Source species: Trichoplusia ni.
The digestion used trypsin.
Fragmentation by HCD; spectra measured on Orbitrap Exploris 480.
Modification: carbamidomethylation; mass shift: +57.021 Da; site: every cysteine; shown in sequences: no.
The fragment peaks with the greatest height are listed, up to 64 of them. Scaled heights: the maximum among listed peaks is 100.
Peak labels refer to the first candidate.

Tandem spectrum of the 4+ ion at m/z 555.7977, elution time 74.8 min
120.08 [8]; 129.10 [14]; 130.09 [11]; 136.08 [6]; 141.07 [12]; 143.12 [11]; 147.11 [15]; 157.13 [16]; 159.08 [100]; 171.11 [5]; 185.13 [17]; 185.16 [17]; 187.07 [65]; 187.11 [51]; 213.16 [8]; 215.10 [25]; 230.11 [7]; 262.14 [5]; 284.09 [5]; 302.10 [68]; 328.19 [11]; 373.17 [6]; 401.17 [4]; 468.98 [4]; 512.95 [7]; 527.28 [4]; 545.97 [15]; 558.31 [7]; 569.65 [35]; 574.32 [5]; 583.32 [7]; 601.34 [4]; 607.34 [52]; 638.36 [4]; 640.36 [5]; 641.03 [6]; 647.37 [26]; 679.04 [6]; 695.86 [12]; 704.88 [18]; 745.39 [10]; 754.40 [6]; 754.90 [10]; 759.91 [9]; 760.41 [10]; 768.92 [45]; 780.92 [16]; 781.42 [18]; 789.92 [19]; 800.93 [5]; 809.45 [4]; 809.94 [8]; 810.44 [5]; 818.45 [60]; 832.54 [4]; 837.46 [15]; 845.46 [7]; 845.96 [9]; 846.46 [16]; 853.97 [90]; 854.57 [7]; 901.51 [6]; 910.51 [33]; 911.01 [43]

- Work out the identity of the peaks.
  147.11 -> y1 +K, 262.14 -> y2 +D, 647.37 -> y10++, 704.88 -> y11++ +D, 768.92 -> y12++ +Q, 512.95 -> y12+++, 818.45 -> y13++ +V, 545.97 -> y13+++, 853.97 -> y14++ +A, 569.65 -> y14+++, 910.51 -> y15++ +L, 607.34 -> y15+++, 640.36 -> y16+++ +V, 187.07 -> b2 +DA, 302.10 -> b3 +D, 401.17 -> b4 +V, 129.10 -> y1-H2O, 130.09 -> y1-NH3, 638.36 -> y10-H2O++, 759.91 -> y12-H2O++, 760.41 -> y12-NH3++, 809.45 -> y13-H2O++, 845.46 -> y14-NH3++, 901.51 -> y15-H2O++, 284.09 -> b3-H2O, 159.08 -> a2, 373.17 -> a4, 143.12 -> internal AV-CO, 157.13 -> internal LA-CO, 171.11 -> internal AV, 185.13 -> internal LA, 185.16 -> internal VL-CO, 187.11 -> internal DV-CO, 213.16 -> internal VL, 215.10 -> internal DV, 328.19 -> internal DVL, 809.94 -> y13-H2O++ isotope, 845.96 -> y14-NH3++ isotope, 846.46 -> y14-NH3++ 2nd isotope, 911.01 -> y15++ isotope

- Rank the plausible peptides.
  DADVLAVQDLREHVRQIDK
P(correct): 99%
Competing matches: n/a